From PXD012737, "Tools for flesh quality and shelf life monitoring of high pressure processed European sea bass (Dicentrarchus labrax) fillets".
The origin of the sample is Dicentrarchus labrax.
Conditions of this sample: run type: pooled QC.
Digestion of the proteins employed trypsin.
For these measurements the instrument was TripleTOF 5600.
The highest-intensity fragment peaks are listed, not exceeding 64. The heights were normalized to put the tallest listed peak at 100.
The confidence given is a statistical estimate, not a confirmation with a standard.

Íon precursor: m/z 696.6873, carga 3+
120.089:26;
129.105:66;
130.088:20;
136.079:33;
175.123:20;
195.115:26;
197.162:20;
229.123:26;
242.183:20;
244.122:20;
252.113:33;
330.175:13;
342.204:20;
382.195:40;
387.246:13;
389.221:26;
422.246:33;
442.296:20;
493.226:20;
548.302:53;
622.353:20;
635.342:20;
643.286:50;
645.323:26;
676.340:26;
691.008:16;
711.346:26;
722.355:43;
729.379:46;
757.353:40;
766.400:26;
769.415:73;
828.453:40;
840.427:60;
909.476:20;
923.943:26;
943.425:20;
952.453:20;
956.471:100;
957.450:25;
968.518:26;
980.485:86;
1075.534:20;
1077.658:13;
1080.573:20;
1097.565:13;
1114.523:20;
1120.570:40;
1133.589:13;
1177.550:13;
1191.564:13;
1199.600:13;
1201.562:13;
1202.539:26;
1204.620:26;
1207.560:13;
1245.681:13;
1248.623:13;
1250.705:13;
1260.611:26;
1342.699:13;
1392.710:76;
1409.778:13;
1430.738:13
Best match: KLDLSGDVYEKAFAEFQK - 0.90
Modified residues: none | Chemical formula: C96H146N22O30 | Matched intensity: 27% | Bonds covered: 8 of 17 | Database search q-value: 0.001 | Source protein: Myomesin-2 (myom2b, A0A8P4G035) | Protein positions: 1228-1245 | Taxon: Dicentrarchus labrax
Assignments: y17^2+ (980.485), y7 (840.427), b7 (729.379), b8 (828.453), b10 (1120.570), y3 (422.246), y16^2+ (923.943), y8 (968.518), y10 (1260.611), y1-NH3 (130.088), b2 (242.183), internal-LDL (342.204), parent-NH3^3+ (691.008), y9 (1097.565), b11 (1248.623)